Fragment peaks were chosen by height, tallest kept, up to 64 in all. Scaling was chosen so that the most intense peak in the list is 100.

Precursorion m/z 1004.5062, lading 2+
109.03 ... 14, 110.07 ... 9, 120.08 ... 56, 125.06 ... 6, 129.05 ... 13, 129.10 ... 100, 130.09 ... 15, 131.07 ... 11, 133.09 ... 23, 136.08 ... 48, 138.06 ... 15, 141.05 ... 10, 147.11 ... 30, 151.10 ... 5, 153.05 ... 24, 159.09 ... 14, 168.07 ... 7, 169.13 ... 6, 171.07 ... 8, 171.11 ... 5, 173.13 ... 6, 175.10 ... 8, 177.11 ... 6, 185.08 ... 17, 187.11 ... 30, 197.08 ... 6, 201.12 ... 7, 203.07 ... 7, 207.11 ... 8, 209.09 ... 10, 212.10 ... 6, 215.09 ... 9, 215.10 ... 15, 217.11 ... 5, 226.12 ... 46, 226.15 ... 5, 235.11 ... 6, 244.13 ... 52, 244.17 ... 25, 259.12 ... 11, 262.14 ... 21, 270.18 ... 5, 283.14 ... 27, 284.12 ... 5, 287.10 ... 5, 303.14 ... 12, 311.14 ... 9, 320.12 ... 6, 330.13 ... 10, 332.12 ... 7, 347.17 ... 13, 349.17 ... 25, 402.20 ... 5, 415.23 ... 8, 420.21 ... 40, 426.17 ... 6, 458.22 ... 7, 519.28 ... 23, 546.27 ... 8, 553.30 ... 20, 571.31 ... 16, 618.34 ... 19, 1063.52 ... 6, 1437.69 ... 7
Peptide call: DVDKLNGDWFSIVVASDK 0.99
Modified residues: none
Molecular formula: C90H138N22O30
Calculated monoisotopic mass: 2006.9949 Da
Precursor error: +1.5 ppm
Intensity explained: 55%
Backbone bonds with an ion: 10 of 17
Observed mass: 2006.998 Da
Identified fragments:
109.03 ... 14 = ?, 110.07 ... 9 = ?, 120.08 ... 56 = imm. F, 125.06 ... 6 = ?, 129.05 ... 13 = ?, 129.10 ... 100 = y1-H2O, 130.09 ... 15 = y1-NH3, 131.07 ... 11 = ?, 133.09 ... 23 = ?, 136.08 ... 48 = ?, 138.06 ... 15 = ?, 141.05 ... 10 = ?, 147.11 ... 30 = y1, 151.10 ... 5 = ?, 153.05 ... 24 = ?, 159.09 ... 14 = imm. W, 168.07 ... 7 = ?, 169.13 ... 6 = ?, 171.07 ... 8 = ?, 171.11 ... 5 = internal-VA, 173.13 ... 6 = internal-SI-CO, 175.10 ... 8 = ?, 177.11 ... 6 = ?, 185.08 ... 17 = ?, 187.11 ... 30 = a2, 197.08 ... 6 = ?, 201.12 ... 7 = internal-SI, 203.07 ... 7 = internal-SD, 207.11 ... 8 = internal-FS-CO, 209.09 ... 10 = ?, 212.10 ... 6 = ?, 215.09 ... 9 = ?, 215.10 ... 15 = b2, 217.11 ... 5 = ?, 226.12 ... 46 = ?, 226.15 ... 5 = ?, 235.11 ... 6 = internal-FS, 244.13 ... 52 = y2-H2O, 244.17 ... 25 = ?, 259.12 ... 11 = ?, 262.14 ... 21 = y2, 270.18 ... 5 = internal-VVA, 283.14 ... 27 = ?, 284.12 ... 5 = ?, 287.10 ... 5 = internal-NGD, 303.14 ... 12 = ?, 311.14 ... 9 = ?, 320.12 ... 6 = ?, 330.13 ... 10 = b3, 332.12 ... 7 = ?, 347.17 ... 13 = ?, 349.17 ... 25 = y3, 402.20 ... 5 = y4-H2O, 415.23 ... 8 = ?, 420.21 ... 40 = y4, 426.17 ... 6 = ?, 458.22 ... 7 = b4, 519.28 ... 23 = y5, 546.27 ... 8 = ?, 553.30 ... 20 = b5-H2O, 571.31 ... 16 = b5, 618.34 ... 19 = y6, 1063.52 ... 6 = ?, 1437.69 ... 7 = y13

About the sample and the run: This sample is of Rattus norvegicus origin. The study defines the protein composition of scent marks deposited by female rats and compares it with voided urine and clitoral gland extracts to identify the tissue origin of scent proteins. Samples come from Brown Norway and Wistar Han laboratory females and from wild-caught females, and were analysed by label-free quantitative proteomics. Sample conditions: method: nanoLC-MS/MS, data-dependent acquisition, label-free. The proteins had been digested by trypsin.